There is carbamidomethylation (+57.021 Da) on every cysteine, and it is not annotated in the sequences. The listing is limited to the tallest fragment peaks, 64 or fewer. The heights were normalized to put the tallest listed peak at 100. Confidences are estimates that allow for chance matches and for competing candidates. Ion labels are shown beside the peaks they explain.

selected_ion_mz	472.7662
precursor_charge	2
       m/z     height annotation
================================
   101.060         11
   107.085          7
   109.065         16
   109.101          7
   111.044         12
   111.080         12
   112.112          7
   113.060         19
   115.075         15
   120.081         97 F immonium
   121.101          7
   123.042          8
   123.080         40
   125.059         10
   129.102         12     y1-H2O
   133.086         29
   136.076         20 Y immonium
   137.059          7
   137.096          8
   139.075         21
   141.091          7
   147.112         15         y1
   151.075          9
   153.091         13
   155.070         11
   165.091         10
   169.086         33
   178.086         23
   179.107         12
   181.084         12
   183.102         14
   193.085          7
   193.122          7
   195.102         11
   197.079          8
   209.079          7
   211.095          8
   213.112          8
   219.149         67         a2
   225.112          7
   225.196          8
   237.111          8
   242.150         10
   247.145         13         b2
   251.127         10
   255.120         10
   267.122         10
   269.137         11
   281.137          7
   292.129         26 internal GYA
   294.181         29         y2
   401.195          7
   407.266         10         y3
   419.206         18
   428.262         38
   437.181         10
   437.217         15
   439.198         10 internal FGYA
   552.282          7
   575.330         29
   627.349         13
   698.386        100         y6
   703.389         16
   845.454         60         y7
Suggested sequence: VFGYALFK
Estimated confidence: 0.98
Also possible: none close
Modifications: none
Calculated monoisotopic mass: 943.5167 Da
Mass error: +1.2 ppm
Measured neutral mass: 943.518 Da
Residues whose order the peaks leave open: G3-A5

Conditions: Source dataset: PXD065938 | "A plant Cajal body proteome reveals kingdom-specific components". The sample derives from Nicotiana benthamiana. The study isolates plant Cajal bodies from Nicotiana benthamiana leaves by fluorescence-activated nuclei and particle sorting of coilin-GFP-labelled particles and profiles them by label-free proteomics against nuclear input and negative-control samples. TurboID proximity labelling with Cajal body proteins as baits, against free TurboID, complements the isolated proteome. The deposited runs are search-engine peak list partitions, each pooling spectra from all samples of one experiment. Experimental condition: material: leaf nuclear fractions and isolated Cajal bodies; extract: fluorescence-activated sorted nuclei and particles, crosslink reversed; method: label-free, Orbitrap Exploris 480, top20 HCD; pooled peak list. The enzyme used for digestion was trypsin. Multiply charged fragments may be listed at their singly charged m/z, since the data were charge-deconvoluted.